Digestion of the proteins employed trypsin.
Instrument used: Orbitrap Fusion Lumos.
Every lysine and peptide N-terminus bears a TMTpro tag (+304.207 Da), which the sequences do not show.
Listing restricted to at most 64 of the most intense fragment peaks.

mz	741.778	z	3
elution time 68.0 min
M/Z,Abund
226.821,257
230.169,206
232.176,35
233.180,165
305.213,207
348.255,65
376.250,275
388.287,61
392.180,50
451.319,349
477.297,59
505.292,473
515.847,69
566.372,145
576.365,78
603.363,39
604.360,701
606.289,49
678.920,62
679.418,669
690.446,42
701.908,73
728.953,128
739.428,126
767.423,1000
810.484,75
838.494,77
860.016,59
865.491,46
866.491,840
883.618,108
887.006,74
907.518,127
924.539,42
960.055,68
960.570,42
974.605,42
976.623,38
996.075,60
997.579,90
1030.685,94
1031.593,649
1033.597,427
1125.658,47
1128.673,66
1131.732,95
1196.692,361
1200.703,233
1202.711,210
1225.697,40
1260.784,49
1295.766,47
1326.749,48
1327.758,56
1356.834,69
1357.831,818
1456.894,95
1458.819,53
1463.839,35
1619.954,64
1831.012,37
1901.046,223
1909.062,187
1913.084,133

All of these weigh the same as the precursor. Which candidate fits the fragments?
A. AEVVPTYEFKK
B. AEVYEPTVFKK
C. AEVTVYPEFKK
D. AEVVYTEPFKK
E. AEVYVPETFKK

E, namely AEVYVPETFKK. Matches (b and y ions) = 12 for A, 15 for B, 12 for C, 15 for D and 21 for E.

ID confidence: almost certain
Fragment ions: y1 451.319, y2 883.618, y3 1030.685, y3^2 515.847, y4 1131.732, y4^2 566.372, y5 1260.784, y6 1357.831, y6^2 679.418, y7 1456.894, y7^2 728.953, y8 1619.954, y8^2 810.484, y9^2 860.016, y10^2 924.539, b1 376.250, b2 505.292, b3 604.360, b4 767.423, b5 866.491, b10^2 887.006, a1 348.255, a2 477.297, a3 576.365, a4 739.428, a5 838.494, int. EVY 392.180, int. PETFK 907.518, tag ion 305.213